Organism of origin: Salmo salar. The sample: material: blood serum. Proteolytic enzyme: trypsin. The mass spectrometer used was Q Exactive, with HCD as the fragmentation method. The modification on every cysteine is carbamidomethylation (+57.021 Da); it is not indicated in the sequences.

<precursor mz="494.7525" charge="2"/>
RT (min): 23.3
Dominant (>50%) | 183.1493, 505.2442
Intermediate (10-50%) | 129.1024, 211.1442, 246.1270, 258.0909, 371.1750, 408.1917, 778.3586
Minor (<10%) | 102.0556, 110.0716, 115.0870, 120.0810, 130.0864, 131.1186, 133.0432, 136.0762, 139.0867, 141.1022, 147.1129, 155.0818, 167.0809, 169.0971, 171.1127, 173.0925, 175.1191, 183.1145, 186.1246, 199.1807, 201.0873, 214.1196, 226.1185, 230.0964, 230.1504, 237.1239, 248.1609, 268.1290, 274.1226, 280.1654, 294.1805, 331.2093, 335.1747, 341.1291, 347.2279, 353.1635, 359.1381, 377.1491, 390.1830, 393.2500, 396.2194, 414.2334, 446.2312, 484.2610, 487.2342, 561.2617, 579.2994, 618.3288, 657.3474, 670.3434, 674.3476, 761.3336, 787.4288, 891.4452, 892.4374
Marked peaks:
147.1129  y1
248.1609  y2
408.1917  y3
505.2442  y4
618.3288  y5
778.3586  y6
891.4452  y7
211.1442  b2
371.1750  b3
484.2610  b4
129.1024  y1-H2O
130.0864  y1-NH3
230.1504  y2-H2O
390.1830  y3-H2O
487.2342  y4-H2O
761.3336  y6-NH3
353.1635  b3-H2O
183.1493  a2
230.0964  int PC-CO
246.1270  int IC-CO
258.0909  int PC
274.1226  int IC
341.1291  int PCT-H2O
359.1381  int PCT
133.0432  immonium C(cam)
Plausible peptides: {"PICIPCTK": "50%", "PICLPCTK": "50%"}
I/L variants: identical fragment masses.
Neutral mass: 987.490 Da